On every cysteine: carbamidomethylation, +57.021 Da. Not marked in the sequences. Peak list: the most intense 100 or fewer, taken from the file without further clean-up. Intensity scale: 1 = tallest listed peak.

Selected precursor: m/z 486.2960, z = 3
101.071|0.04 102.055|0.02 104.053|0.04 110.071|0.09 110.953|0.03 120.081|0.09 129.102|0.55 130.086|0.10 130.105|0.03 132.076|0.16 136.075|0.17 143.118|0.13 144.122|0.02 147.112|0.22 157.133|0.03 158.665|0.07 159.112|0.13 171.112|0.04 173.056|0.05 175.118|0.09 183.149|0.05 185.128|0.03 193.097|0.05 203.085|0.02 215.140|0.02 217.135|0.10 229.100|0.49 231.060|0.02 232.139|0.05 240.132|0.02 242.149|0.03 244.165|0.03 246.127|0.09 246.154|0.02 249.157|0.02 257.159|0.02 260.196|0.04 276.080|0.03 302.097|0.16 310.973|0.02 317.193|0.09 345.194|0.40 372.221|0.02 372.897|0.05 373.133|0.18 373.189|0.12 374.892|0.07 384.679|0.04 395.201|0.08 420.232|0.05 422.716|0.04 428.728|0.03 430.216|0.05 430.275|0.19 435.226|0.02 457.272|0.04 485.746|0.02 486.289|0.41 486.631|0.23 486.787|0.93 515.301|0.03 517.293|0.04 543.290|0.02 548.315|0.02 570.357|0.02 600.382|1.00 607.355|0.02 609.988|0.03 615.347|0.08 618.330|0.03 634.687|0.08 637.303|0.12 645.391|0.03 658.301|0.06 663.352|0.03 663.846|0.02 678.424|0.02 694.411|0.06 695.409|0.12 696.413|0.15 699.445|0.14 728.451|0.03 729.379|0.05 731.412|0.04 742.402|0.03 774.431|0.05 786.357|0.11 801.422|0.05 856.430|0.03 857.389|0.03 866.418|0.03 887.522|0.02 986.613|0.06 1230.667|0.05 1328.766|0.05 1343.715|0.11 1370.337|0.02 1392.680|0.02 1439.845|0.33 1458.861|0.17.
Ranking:
1. KVQTILEKLEQK	probable
Modified residues: none | Calculated monoisotopic mass: 1455.8661 Da | Source protein: BAG family molecular chaperone regulator 3 (BAG3, O95817) | Protein positions: 486-497 | Taxon: Homo sapiens | Order not shown by the fragments: Q3-T4, L9-Q11
Peaks accounted for: Q immonium at 101.071, E immonium at 102.055, y1-H2O at 129.102, y1-NH3 at 130.086, y1-H2O isotope at 130.105, y1 at 147.112, y2-H2O at 257.159, b4 at 457.272, precursor(3+) at 486.289, y4 at 517.293, b5 at 570.357, y10(2+) at 615.347, y5 at 645.391, y6 at 774.431, y7 at 887.522, y11 at 1328.766

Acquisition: Sample organism: Homo sapiens. Experimental condition: strain: HCT116; material: cells; treatment: DSP crosslinking; extract: immunoprecipitation, on-bead tryptic digest. Digestion enzyme: trypsin. Recorded on Q Exactive Plus. The peak lists were processed by MaxQuant, which moves fragments of known charge to their 1+ m/z.